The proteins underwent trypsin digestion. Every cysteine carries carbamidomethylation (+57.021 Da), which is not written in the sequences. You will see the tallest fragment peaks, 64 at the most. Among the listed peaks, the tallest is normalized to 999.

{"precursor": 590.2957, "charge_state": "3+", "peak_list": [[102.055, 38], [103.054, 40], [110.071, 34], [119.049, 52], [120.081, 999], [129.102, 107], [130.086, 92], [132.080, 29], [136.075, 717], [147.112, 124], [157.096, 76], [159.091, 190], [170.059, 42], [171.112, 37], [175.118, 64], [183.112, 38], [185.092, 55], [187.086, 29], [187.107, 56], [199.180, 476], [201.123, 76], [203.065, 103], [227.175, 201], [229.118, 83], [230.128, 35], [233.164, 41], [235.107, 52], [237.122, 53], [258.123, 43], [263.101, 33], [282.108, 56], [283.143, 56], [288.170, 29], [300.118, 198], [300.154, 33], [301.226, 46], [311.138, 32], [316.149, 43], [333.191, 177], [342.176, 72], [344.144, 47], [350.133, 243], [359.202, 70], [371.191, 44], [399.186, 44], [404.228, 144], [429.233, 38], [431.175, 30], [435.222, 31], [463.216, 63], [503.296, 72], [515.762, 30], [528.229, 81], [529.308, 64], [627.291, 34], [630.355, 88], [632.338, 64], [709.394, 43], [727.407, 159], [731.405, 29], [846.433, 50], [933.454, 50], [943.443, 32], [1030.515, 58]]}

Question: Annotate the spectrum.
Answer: y1+ at 147.112, y2+ at 333.191, y3+ at 404.228, y4+ at 503.296, y5+ at 632.338, y6+ at 731.405, y7+ at 846.433, y9+ at 1030.515, y9++ at 515.762, b2+ at 227.175, b4+ at 429.233, y1-H2O+ at 129.102, y1-NH3+ at 130.086, a2+ at 199.180, internal PS-CO at 157.096, internal VA at 171.112, internal IS-H2O at 183.112, internal PS at 185.092, internal IS at 201.123, internal SD at 203.065, internal VE at 229.118, internal AW-CO at 230.128, internal DF-CO at 235.107, internal AW at 258.123, internal DF at 263.101, internal PSD-H2O at 282.108, internal FY-CO at 283.143, internal PSD at 300.118, internal EVA at 300.154, internal FY at 311.138, internal ISD at 316.149, internal DVE at 344.144, internal SDF at 350.133, internal PSDV at 399.186, internal SDVE at 431.175, internal ISDF at 463.216, internal PSDVE at 528.229, internal PSDVEV at 627.291, imm(E) at 102.055, imm(F) at 120.081, imm(Y) at 136.075, imm(W) at 159.091

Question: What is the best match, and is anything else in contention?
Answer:
1. LISDFYPSDVEVAWK (99%)

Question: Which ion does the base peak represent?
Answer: The peak at m/z 120.081 comes from imm(F), that is, the immonium ion of phenylalanine.

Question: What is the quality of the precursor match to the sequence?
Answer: Theoretical m/z 590.2979; mass error -3.8 ppm.